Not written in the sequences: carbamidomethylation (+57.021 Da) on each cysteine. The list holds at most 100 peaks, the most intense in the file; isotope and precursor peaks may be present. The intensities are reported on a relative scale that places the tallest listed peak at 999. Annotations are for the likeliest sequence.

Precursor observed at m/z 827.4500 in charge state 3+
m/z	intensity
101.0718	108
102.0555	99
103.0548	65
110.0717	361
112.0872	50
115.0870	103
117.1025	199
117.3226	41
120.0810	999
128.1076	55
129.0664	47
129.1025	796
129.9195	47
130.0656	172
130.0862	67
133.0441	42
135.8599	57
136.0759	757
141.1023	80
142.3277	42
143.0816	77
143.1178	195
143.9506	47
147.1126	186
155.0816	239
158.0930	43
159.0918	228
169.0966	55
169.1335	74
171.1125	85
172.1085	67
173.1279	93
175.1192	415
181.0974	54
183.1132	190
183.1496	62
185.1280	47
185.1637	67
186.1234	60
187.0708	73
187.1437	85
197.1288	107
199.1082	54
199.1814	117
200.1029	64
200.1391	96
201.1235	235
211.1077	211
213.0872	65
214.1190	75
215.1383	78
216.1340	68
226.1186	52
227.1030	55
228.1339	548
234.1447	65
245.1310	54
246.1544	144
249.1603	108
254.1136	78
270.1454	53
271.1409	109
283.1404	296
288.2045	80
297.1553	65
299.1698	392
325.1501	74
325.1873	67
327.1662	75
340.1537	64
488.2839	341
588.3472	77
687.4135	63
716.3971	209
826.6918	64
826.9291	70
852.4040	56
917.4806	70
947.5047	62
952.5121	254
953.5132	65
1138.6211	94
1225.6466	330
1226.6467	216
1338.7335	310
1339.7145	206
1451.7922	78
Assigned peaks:
101.0718: Imm-Q
102.0555: Imm-E
110.0717: Imm-H
112.0872: Imm-R-NH3
120.0810: Imm-F
158.0930: y1-NH3
175.1192: y1
200.1391: a2
211.1077: b2-NH3
214.1190: internal-AAA
228.1339: b2
246.1544: y2
271.1409: internal-QAA
283.1404: internal-PGQ
299.1698: b3
488.2839: y4
716.3971: y6
952.5121: y8
953.5132: y8 13C
1138.6211: y10
1225.6466: y11
1226.6467: y11 13C
1338.7335: y12
1451.7922: y13
Candidates, best first:
* VQAAAFGPGQTLLSSVHVLDLEAR selected as M+1 0.90
Monoisotopic mass: 2478.3231 Da; Explained intensity: 46%; From protein: Alpha-ketoglutarate-dependent dioxygenase alkB homolog 7, mitochondrial (ALKBH7, Q9BT30); Protein positions: 92-115; Taxon: Homo sapiens; Precursor neutral mass: 2479.328 Da (M+1 peak)

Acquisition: The sample derives from Homo sapiens. The sample: material: primary fibroblasts; treatment: untreated control; extract: cytoplasmic fraction; method: LC-MS/MS data-dependent, Q Exactive, label-free. Cleaved with trypsin. MS/MS fragmentation: HCD.